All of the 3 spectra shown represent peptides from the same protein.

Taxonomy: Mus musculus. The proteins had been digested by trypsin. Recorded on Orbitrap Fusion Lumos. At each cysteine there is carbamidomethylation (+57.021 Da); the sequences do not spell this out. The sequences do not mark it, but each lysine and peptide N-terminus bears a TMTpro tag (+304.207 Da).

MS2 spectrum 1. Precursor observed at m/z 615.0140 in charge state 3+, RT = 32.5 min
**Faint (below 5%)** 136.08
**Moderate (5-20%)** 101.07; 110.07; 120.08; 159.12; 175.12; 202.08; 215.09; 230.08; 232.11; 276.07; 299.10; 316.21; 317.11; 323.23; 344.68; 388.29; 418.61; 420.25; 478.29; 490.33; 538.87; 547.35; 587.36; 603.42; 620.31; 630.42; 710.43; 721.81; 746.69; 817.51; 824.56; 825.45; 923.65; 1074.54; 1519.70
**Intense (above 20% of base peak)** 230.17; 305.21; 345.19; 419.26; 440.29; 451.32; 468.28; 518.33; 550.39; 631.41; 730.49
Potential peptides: {"NVLVSSNDCVK": 0.99}
Assigned peaks:
- int(SN), 202.08
- int(ND), 230.08
- int(DC), 276.07
- int(SND-H2O), 299.10
- tag ion, 305.21
- int(SND), 317.11
- b1, 419.26
- y1, 451.32
- a2, 490.33
- b2, 518.33
- y2, 550.39
- a3, 603.42
- b3, 631.41
- y3, 710.43
- b4, 730.49
- b5, 817.51
- y4, 825.45

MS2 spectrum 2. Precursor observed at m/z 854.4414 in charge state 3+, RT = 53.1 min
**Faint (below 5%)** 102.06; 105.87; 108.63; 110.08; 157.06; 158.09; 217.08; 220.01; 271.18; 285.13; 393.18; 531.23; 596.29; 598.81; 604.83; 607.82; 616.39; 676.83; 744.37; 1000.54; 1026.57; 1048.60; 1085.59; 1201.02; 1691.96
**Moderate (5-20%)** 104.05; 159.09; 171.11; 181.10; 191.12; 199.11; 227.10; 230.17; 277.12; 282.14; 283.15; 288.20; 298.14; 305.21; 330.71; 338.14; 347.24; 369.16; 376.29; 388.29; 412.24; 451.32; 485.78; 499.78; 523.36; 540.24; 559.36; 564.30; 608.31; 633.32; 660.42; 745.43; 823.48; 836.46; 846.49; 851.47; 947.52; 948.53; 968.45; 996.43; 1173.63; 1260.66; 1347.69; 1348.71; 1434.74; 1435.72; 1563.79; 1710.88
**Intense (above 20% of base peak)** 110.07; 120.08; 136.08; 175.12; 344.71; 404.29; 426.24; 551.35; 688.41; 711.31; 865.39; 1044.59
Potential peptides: {"VFHYFESSSEPTTWASIIR": 0.99}
Assigned peaks:
- immonium E, 102.06
- immonium H, 110.07
- immonium F, 120.08
- immonium Y, 136.08
- y1-NH3, 158.09
- immonium W, 159.09
- int(PT-CO), 171.11
- y1, 175.12
- int(PT-H2O), 181.10
- int(PT), 199.11
- int(EP), 227.10
- y2-NH3, 271.18
- int(FE), 277.12
- int(FH), 285.13
- y2, 288.20
- b3^2+, 344.71
- a1, 376.29
- b1, 404.29
- b4^2+, 426.24
- b5^2+, 499.78
- a2, 523.36
- b2, 551.35
- y5, 559.36
- b6^2+, 564.30
- b7-H2O^2+, 598.81
- b7^2+, 607.82
- a3, 660.42
- b3, 688.41
- y6, 745.43
- a4, 823.48
- y7, 846.49
- b4, 851.47
- y9-H2O, 1026.57
- y9, 1044.59
- y10, 1173.63
- y11, 1260.66
- y12, 1347.69
- y13, 1434.74
- y14, 1563.79

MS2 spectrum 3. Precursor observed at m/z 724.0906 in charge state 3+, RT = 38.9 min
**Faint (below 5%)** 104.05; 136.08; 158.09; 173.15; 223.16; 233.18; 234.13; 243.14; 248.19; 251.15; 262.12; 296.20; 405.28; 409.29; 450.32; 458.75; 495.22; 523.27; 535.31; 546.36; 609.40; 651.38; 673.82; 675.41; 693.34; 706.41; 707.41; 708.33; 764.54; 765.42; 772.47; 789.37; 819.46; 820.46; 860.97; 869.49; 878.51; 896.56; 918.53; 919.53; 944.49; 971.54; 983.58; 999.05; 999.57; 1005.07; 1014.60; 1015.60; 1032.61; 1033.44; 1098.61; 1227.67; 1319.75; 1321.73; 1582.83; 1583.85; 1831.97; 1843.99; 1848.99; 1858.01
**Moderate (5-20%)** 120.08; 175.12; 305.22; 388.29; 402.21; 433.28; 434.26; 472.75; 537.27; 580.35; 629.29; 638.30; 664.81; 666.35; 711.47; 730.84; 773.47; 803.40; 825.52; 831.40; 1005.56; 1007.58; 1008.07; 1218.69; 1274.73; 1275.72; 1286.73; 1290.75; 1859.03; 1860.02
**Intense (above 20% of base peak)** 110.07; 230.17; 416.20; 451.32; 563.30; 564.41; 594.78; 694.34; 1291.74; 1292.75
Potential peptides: {"QFANLNREESILK": 0.99}
Assigned peaks:
- immonium F, 120.08
- tag ion, 305.22
- a1, 405.28
- b1, 433.28
- y1, 451.32
- y2, 564.41
- b2, 580.35
- b3, 651.38
- b4, 765.42
- y12-NH3^2+, 860.97
- b5, 878.51
- y8-NH3, 1275.72
- y8, 1292.75
Probably mixed in: EEMHLEDSANFIK (3+), giving b2 563.30, b3 694.34, y3 711.47, y4 825.52, b4 831.40, y5 896.56, b5 944.49

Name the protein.
Focal adhesion kinase 1 (Ptk2, P34152).

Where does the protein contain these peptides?
VFHYFESSSEPTTWASIIR (39-57), QFANLNREESILK (230-242), NVLVSSNDCVK (551-561).

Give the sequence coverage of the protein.
43 of its 1052 residues (4%).